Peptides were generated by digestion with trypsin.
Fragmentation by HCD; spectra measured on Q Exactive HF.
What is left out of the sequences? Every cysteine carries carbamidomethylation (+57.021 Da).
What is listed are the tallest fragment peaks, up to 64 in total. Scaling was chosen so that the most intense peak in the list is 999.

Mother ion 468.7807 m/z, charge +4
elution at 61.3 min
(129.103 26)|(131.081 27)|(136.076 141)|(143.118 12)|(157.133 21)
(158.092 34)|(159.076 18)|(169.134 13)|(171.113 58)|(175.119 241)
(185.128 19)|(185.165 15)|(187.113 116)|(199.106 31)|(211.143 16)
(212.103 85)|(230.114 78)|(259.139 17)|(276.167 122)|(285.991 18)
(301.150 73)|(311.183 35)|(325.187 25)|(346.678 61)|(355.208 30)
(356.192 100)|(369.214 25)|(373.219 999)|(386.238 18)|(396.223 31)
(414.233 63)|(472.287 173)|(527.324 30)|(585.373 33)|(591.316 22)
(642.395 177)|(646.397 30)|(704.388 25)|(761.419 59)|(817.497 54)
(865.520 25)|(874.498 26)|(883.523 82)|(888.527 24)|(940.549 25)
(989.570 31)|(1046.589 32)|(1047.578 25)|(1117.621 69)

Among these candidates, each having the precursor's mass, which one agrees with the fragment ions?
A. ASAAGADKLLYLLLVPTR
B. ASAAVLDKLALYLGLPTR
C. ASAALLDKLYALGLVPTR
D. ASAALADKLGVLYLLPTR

C fits best. b and y ions matched: 9 for A, 9 for B, 16 for C and 8 for D.

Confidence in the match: almost certain, 99%
Fragment ions:
mz,ion
131.081,a2
136.076,Imm-Y
143.118,int(LG-CO)
157.133,int(AL-CO)
158.092,y1-NH3
159.076,b2
171.113,int(LG)
175.119,y1
185.128,int(AL)
187.113,y3 2+
199.106,int(PT)
212.103,b3-H2O
230.114,b3
259.139,y2-NH3
276.167,y2
301.150,b4
355.208,y3-H2O
356.192,y3-NH3
373.219,y3
386.238,a5
396.223,b5-H2O
414.233,b5
472.287,y4
527.324,b6
585.373,y5
642.395,y6
865.520,b9-H2O
883.523,b9
989.570,y9
1046.589,b10
1117.621,b11